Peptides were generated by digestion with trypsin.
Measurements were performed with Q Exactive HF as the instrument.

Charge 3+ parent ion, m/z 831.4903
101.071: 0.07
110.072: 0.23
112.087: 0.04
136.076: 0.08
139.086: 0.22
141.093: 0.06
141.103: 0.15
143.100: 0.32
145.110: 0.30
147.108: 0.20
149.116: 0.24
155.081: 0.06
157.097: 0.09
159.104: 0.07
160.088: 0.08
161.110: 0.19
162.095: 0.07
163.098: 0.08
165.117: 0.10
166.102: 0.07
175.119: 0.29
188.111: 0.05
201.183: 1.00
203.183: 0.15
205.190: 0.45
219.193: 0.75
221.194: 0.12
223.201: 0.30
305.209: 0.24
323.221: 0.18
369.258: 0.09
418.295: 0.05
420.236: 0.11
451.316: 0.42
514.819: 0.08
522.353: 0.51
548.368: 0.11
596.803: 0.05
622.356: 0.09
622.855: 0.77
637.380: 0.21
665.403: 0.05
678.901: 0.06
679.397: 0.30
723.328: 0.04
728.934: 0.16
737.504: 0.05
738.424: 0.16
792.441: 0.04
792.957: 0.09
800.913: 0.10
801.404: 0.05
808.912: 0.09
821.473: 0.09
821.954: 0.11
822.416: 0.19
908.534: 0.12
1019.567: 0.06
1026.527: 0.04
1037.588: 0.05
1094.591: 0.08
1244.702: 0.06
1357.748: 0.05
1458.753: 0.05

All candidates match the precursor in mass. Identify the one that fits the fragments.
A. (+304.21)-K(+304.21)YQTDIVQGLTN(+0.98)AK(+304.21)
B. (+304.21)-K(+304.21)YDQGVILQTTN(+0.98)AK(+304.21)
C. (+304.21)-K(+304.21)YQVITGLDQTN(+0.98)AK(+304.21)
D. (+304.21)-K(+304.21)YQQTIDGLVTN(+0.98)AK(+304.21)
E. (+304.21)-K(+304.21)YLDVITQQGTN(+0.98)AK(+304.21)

Choice A, (+304.21)-K(+304.21)YQTDIVQGLTN(+0.98)AK(+304.21). b and y ion matches: 14 for A, 7 for B, 8 for C, 7 for D and 6 for E.

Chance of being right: 0.99
Explained peaks:
mz,ion
622.855,b5²⁺
522.353,y2
451.316,y1
679.397,b6²⁺
305.209,tag ion
637.380,y3
738.424,y4
728.934,b7²⁺
908.534,y6
369.258,b1²⁺
792.957,b8²⁺
821.473,b9²⁺
136.076,imm Y
514.819,b3²⁺
101.071,imm Q
1019.567,y7-NH3
1244.702,b5
737.504,b1